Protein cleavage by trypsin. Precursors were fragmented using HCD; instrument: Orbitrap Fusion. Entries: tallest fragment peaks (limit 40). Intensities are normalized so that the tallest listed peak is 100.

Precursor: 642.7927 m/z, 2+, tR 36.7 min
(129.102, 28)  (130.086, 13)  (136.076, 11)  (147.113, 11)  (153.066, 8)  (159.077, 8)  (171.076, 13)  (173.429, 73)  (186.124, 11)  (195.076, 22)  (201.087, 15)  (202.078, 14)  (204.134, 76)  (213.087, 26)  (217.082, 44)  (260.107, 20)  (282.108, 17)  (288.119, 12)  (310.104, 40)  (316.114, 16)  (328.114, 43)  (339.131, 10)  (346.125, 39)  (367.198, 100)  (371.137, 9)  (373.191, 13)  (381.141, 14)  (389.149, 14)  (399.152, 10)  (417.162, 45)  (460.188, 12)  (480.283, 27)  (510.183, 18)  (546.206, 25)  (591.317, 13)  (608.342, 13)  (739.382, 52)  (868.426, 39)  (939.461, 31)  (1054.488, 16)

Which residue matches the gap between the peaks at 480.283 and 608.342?
With a residue mass of 128.059, glutamine (Q) matches the gap of 128.059.

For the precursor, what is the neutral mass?
A neutral mass of 1283.571 Da follows from (m/z − 1.00728) × 2.

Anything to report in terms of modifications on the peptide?
Yes, the peptide bears acetylation on the N-terminus.

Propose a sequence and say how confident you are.
[+42.0106]-STDAEMQIYGK
Match confidence: 0.99

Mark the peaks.
367.198: y3+, 204.134: y2+, 739.382: y6+, 417.162: b4+, 217.082: TD internal, 328.114: b3-H2O+, 346.125: b3+, 868.426: y7+, 939.461: y8+, 129.102: y1-H2O+, 480.283: y4+, 213.087: b2-H2O+, 546.206: b5+, 260.107: MQ internal, 1054.488: y9+, 316.114: DAE internal, 201.087: AE internal, 389.149: EMQ internal, 591.317: y5-NH3+, 608.342: y5+, 130.086: y1-NH3+, 373.191: MQI internal, 288.119: TDA internal, 460.188: AEMQ internal, 136.076: immonium Y, 147.113: y1+, 186.124: y2-H2O+, 399.152: b4-H2O+, 371.137: EMQ-H2O internal

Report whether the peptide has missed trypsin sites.
No site was missed.

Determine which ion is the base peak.
At m/z 367.198: y3+, corresponding to the last 3 residues (YGK), charge 1+.

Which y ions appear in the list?
y1, y2, y3, y4, y5, y6, y7, y8 and y9.